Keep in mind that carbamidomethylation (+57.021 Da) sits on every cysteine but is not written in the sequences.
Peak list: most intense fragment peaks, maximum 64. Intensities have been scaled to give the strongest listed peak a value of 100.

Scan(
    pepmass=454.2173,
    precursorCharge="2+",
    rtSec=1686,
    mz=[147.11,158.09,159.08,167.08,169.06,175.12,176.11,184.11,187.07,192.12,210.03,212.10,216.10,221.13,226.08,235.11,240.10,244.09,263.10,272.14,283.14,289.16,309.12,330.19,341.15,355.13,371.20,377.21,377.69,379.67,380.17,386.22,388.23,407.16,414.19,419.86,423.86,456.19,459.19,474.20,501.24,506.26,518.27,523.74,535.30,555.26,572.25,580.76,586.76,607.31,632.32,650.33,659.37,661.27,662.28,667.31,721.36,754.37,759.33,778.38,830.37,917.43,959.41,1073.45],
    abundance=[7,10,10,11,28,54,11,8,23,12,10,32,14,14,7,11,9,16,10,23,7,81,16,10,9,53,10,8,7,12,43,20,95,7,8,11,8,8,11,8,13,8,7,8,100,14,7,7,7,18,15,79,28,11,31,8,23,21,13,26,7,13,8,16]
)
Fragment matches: 535.30 is y4; 388.23 is y3; 289.16 is y2; 650.33 is y5; 175.12 is y1; 355.13 is b4-H2O; 169.06 is b2-H2O; 778.38 is y7; 721.36 is y6; 187.07 is b2; 272.14 is y2-NH3; 244.09 is GAD internal; 632.32 is y5-H2O; 235.11 is DF-CO internal; 158.09 is y1-NH3; 159.08 is a2; 263.10 is DF internal; 371.20 is y3-NH3; 240.10 is b3-H2O; 518.27 is y4-NH3
Top hit: EGADFVNR (very strong)
Calculated mass: 906.4195 Da | Matched intensity: 55% | Cleavages seen: 7 of 7 | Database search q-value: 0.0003 | Source protein: AI-2E family transporter (CHLRE_05g244900v5, A0A2K3DS76) | Location: 65-72 | Observed mass: 906.420 Da | Stretches of unproven order: none

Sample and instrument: This sample is of Chlamydomonas reinhardtii origin. Cleavage enzyme: trypsin. Instrument: Orbitrap Exploris 480.